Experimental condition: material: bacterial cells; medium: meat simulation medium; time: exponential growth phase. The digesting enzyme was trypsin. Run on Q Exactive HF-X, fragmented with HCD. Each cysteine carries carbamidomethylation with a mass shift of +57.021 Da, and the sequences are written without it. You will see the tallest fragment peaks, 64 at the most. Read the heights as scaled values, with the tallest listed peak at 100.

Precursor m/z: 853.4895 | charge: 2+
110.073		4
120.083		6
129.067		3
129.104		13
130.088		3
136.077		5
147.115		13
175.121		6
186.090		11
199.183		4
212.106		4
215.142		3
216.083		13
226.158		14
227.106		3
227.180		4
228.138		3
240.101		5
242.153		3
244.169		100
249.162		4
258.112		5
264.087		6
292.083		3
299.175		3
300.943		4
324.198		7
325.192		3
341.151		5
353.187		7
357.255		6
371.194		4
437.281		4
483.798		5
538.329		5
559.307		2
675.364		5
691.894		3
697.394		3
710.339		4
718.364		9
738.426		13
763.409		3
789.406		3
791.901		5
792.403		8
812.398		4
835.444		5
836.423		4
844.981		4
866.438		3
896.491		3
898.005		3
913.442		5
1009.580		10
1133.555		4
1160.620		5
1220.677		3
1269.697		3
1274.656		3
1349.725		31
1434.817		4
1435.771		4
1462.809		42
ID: (-17.03)-QIVLTSDRLPNEIPK
Estimated confidence: 99%
Lower-ranked matches: -
Calculated mass: 1704.9410 Da; Precursor error: +13.7 ppm; Share of listed intensity explained: 61%; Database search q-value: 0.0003
Peak labels:
129.104,y1-H2O
130.088,y1-NH3
147.115,y1
212.106,PN internal
215.142,LT internal
226.158,y2-H2O
244.169,y2
324.198,b3
325.192,LPN internal
341.151,PNE internal
357.255,y3
437.281,b4
483.798,y8^2
538.329,b5
675.364,b12^2
691.894,y12^2
697.394,y6
844.981,p-NH3^2
896.491,b8
1009.580,b9
1220.677,b11
1269.697,y11
1349.725,b12
1434.817,a13
1462.809,b13